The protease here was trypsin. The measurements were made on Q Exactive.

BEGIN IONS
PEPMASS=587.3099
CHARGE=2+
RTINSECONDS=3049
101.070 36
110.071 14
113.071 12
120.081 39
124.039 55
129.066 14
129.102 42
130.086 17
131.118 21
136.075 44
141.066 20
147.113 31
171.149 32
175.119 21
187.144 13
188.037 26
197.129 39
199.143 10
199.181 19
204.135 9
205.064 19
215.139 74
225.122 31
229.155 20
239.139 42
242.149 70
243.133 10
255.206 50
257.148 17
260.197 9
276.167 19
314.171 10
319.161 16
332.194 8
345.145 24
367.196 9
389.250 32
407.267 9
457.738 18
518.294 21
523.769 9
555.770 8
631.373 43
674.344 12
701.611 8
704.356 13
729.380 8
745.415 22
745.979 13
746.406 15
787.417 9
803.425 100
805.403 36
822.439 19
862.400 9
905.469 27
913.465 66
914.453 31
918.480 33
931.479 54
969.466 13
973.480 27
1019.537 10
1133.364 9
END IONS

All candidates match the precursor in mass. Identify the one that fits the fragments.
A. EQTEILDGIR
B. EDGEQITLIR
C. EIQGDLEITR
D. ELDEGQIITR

EIQGDLEITR, option C.

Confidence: 99%
Explained peaks: y1 175.119; y2 276.167; y3 389.250; y4 518.294; y5 631.373; y6 746.406; y7 803.425; y8 931.479; b2 243.133; y6-17 729.380; y8-18 913.465; y8-17 914.453; y8-17^2 457.738; b2-18 225.122; a2 215.139; Q immonium 101.070